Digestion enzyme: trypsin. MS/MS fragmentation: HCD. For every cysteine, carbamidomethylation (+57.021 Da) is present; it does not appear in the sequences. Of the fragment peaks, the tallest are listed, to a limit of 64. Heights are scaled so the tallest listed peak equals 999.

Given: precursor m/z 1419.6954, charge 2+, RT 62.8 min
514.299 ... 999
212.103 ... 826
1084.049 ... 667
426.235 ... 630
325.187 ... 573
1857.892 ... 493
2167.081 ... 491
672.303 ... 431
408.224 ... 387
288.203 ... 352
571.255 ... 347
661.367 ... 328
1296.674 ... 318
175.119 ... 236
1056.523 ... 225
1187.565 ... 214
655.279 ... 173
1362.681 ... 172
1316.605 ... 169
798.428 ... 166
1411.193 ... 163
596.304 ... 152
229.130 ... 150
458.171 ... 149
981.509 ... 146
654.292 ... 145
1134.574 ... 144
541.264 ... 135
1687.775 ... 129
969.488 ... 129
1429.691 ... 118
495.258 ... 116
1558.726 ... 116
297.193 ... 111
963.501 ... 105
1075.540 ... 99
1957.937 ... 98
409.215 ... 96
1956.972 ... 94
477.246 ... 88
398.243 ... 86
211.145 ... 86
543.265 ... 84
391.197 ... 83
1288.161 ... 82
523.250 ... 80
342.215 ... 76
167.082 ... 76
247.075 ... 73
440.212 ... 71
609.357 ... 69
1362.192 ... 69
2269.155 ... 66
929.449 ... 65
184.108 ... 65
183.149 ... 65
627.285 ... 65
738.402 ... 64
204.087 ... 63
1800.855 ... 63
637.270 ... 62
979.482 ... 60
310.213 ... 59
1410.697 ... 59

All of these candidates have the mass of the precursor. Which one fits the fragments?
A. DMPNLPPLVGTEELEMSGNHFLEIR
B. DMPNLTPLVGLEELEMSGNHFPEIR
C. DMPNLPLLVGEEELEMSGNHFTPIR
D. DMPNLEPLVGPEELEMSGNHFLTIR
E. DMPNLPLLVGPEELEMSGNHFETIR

Pick B, DMPNLTPLVGLEELEMSGNHFPEIR.

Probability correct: 0.99
Labelled peaks: 175.119 (y1); 183.149 (int PL-CO); 184.108 (int PN-CO); 211.145 (int PL); 212.103 (int PN); 247.075 (b2); 288.203 (y2); 310.213 (int PLV); 325.187 (int PNL); 426.235 (int PNLT); 458.171 (b4); 514.299 (y4); 571.255 (b5); 609.357 (int PLVGLE); 654.292 (b6-H2O); 655.279 (b6-NH3); 661.367 (y5); 672.303 (b6); 798.428 (y6); 929.449 (y16 2+); 963.501 (b9-H2O); 969.488 (y8); 981.509 (b9); 1056.523 (y9); 1075.540 (y19-NH3 2+); 1084.049 (y19 2+); 1134.574 (y20 2+); 1187.565 (y10); 1316.605 (y11); 1362.192 (y24 2+); 1410.697 (parent-H2O 2+); 1411.193 (parent-NH3 2+); 1429.691 (y12); 1558.726 (y13); 1687.775 (y14); 1800.855 (y15); 1857.892 (y16); 2167.081 (y19)